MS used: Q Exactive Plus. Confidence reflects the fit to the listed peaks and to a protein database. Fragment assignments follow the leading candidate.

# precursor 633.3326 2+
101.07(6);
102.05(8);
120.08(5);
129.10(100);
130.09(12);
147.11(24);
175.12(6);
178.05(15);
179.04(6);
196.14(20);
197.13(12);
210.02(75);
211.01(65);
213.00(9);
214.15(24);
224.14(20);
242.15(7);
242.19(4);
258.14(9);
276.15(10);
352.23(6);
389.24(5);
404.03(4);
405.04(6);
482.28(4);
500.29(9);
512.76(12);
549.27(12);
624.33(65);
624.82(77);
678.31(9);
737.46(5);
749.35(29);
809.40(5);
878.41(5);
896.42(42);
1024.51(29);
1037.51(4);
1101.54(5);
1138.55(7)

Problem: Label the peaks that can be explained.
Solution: 101.07 = a_1, 102.05 = Imm-E, 120.08 = Imm-F, 129.10 = y_1-H2O, 130.09 = y_1-NH3, 147.11 = y_1, 214.15 = a_2, 224.14 = b_2-H2O, 242.15 = b_2, 242.19 = int(LK), 258.14 = y_2-H2O, 276.15 = y_2, 352.23 = b_3-H2O, 389.24 = y_3, 500.29 = b_4-NH3, 512.76 = y_8++, 549.27 = y_4, 624.33 = precursor-H2O++, 624.82 = precursor-NH3++, 678.31 = y_5, 749.35 = y_6, 878.41 = y_7-H2O, 896.42 = y_7, 1024.51 = y_8, 1101.54 = b_9-H2O

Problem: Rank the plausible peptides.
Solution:
* QLKFAEC(+57.02)LEK (very high, 99%)